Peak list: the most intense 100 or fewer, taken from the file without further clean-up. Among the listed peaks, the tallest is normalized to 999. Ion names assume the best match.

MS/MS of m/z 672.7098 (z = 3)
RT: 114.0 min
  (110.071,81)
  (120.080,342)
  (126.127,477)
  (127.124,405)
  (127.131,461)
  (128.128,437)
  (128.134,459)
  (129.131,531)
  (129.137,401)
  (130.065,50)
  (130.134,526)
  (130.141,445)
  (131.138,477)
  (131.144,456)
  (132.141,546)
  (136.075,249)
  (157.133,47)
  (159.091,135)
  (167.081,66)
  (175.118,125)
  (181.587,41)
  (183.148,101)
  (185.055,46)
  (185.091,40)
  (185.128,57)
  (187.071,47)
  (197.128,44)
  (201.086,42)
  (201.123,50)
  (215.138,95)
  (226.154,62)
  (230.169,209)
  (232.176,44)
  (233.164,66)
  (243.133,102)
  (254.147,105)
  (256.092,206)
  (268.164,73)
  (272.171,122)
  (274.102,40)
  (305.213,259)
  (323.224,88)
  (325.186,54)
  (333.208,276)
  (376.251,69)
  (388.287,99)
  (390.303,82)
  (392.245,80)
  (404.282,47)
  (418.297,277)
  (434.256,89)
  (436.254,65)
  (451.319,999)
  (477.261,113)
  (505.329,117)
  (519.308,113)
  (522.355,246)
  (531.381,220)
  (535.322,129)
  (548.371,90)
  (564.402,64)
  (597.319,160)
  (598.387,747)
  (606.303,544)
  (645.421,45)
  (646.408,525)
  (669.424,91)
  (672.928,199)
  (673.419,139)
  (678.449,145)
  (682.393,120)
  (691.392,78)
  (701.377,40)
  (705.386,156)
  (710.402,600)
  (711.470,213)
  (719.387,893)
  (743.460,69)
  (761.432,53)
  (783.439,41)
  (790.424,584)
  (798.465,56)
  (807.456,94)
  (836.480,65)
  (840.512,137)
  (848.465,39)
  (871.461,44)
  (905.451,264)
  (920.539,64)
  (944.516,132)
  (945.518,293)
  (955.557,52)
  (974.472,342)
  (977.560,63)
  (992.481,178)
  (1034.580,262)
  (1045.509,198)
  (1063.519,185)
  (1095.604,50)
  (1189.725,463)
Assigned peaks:
Imm-F	120.08
reporter ion	126.13
reporter ion	127.12
reporter ion	127.13
reporter ion	128.13
reporter ion	128.13
reporter ion	129.13
reporter ion	129.14
reporter ion	130.13
reporter ion	130.14
reporter ion	131.14
reporter ion	131.14
reporter ion	132.14
internal ADS-H2O	256.09
internal ADS	274.10
tag ion	305.21
y1	451.32
b2	477.26
y2	598.39
b3	606.30
a4	691.39
b4-H2O	701.38
y3	711.47
b4	719.39
y11-H2O^2	761.43
b5	790.42
y4	840.51
b6	905.45
b7-H2O	974.47
b7	992.48
b8-H2O	1045.51
b8	1063.52
Possible sequences:
1) [TMTpro]-GDELADSALEIFK[TMTpro] | 0.99
Precursor error: +0.2 ppm
Share of listed intensity explained: 59%
Cleavages seen: 11 of 12
From protein: Transforming growth factor-beta-induced protein ig-h3 (Tgfbi, P82198)
Protein's organism: Mus musculus
Order taken from the database: G1-D2

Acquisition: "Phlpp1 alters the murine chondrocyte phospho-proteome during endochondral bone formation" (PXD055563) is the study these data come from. The specimen is from Mus musculus. Peptides were generated by digestion with trypsin. Source instrument: Orbitrap Fusion Lumos.